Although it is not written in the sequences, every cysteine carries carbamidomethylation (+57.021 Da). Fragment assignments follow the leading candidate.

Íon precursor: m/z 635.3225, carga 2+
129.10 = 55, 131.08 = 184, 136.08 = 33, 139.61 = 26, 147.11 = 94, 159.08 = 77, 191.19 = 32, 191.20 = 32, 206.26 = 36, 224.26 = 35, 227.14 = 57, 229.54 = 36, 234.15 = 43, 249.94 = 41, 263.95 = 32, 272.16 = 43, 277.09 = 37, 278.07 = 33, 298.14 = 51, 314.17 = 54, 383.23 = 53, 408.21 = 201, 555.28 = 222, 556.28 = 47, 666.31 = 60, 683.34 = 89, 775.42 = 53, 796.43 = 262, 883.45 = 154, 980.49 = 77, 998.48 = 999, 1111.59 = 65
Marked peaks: [(147.11, "y1 +K"), (234.15, "y2 +S"), (408.21, "y4 +SS"), (555.28, "y5 +F"), (683.34, "y6 +Q"), (796.43, "y7 +L"), (883.45, "y8 +S"), (998.48, "y9 +N(deam)"), (556.28, "y10²⁺ +I"), (159.08, "b2 +SA"), (272.16, "b3 +I"), (129.10, "y1-H2O"), (666.31, "y6-NH3"), (980.49, "y9-H2O"), (131.08, "a2")]
Candidate: SAIN(deam)SLQFSSSK, near certain
Molecular formula: C54H88N14O21
Precursor error: +4.4 ppm
Matched intensity: 79%
Backbone bonds with an ion: 9 of 11
Protein: Cell cycle checkpoint protein RAD17 (RAD17, O75943)
Position in protein: 335-346
Protein's organism: Homo sapiens
Residues the ladder does not order: S1-A2

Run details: organism=Homo sapiens. Protease: trypsin. Precursors were fragmented using HCD.